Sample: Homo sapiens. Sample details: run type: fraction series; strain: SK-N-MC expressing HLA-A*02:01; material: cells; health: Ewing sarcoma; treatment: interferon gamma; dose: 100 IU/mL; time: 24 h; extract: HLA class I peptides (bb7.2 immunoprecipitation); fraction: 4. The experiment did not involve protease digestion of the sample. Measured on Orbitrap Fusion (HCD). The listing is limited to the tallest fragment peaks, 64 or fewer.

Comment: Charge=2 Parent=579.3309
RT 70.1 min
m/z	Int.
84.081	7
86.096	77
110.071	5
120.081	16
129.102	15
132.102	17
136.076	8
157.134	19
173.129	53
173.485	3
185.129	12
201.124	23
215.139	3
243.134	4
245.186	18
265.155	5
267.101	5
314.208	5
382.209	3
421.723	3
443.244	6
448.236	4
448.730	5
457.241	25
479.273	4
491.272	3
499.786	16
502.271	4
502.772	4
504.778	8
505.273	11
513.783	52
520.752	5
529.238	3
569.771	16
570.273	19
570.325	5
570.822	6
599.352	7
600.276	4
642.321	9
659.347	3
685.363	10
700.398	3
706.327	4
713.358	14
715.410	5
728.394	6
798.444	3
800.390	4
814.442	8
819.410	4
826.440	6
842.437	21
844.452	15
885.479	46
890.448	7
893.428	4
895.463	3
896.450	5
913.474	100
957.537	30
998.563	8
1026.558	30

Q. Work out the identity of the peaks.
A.
immonium L/I	86.096
y1	132.102
int AL-CO	157.134
a2	173.129
int AL	185.129
b2	201.124
int LE-CO	215.139
int LE	243.134
y2	245.186
b3	314.208
b7²⁺	421.723
b8-H2O²⁺	448.236
b8-NH3²⁺	448.730
b8²⁺	457.241
y8²⁺	479.273
b9-H2O²⁺	504.778
b9-NH3²⁺	505.273
b9²⁺	513.783
int EREN	529.238
parent-H2O²⁺	570.325
parent-NH3²⁺	570.822
b5	599.352
a6	700.398
y6	715.410
b6	728.394
a7	814.442
y7-H2O	826.440
b7	842.437
y7	844.452
a8	885.479
b8-H2O	895.463
b8-NH3	896.450
b8	913.474
y8	957.537
a9	998.563
b9	1026.558

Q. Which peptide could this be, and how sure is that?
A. SLLERENALL
Confidence: very high

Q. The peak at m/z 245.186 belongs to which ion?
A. The signal at m/z 245.186 is annotated y2: the last 2 residues (LL), charge 1+.

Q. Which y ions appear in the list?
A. y1, y2, y6, y7 and y8.

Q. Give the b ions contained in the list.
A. b2, b3, b5, b6, b7, b8 and b9.